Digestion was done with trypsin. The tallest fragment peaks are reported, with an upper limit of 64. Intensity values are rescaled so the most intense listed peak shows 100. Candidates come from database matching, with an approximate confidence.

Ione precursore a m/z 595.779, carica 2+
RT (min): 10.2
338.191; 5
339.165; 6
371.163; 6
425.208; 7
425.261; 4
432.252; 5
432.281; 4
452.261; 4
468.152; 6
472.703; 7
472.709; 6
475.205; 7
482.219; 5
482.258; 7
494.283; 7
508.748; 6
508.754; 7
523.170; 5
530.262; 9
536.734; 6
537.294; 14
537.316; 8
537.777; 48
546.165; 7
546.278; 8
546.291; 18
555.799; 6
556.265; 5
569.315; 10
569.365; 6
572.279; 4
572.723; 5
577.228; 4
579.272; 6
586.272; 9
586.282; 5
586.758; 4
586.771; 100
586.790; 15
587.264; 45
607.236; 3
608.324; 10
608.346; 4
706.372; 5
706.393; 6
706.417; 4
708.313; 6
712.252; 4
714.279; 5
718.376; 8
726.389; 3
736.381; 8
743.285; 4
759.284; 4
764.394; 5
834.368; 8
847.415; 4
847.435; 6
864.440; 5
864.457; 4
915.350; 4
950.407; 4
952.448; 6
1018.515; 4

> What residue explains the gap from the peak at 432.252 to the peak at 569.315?
The residue matching the gap of 137.063 is histidine (H), residue mass 137.059.

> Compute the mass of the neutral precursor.
By the relation M = (m/z − 1.00728) × 2, M is 1189.543 Da.

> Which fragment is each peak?
432.25,y4
569.32,y5 +H
706.37,y6 +H
475.21,y7^2+ +Y(ph)
759.28,b5
468.15,b3-NH3
586.77,p-H2O^2+
587.26,p-NH3^2+

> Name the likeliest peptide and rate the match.
  QIY(ph)HHVTGR (98%)

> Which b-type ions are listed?
b5.